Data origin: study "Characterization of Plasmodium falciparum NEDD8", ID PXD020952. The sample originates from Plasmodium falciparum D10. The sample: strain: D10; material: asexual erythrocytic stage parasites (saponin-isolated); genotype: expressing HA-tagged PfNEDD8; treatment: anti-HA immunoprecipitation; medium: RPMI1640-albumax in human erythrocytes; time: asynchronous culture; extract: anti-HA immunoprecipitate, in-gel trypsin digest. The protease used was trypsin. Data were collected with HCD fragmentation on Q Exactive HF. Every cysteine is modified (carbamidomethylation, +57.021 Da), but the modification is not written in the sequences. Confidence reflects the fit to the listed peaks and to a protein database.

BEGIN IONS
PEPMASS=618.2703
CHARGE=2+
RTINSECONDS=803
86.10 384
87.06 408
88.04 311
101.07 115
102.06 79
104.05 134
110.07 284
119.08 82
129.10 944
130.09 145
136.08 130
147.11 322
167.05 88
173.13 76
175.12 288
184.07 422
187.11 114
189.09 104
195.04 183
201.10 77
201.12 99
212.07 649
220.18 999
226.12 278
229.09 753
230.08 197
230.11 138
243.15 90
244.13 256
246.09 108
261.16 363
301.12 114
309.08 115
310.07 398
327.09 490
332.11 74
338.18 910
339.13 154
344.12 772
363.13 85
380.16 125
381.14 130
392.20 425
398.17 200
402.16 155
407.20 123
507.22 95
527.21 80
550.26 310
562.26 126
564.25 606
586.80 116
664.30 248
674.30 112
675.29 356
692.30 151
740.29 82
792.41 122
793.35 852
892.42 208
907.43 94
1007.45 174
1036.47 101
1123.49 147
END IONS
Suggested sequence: NNDVTQGDMNK
Est. probability: 0.99
Share of listed intensity explained: 56%
Cleavages seen: 9 of 10
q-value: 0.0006
Protein match: FoP domain-containing protein, putative (PF3D7_0519700, C0H4F1)
Residues: 175-185
Species: Plasmodium falciparum
Neutral mass: 1234.526 Da
Ion assignments:
87.06 a1
88.04 immonium D
101.07 immonium Q
104.05 immonium M
129.10 y1-18
130.09 y1-17
147.11 y1
173.13 VT-28 internal
201.10 a2
201.12 VT internal
212.07 b2-17
229.09 b2
230.08 ND internal
230.11 TQ internal
243.15 y2-18
244.13 y2-17
246.09 MN internal
261.16 y2
301.12 QGD internal
327.09 b3-17
344.12 b3
392.20 y3
402.16 TQGD internal
507.22 y4
527.21 b5-17
564.25 y5
674.30 y6-18
692.30 y6
793.35 y7
892.42 y8
1007.45 y9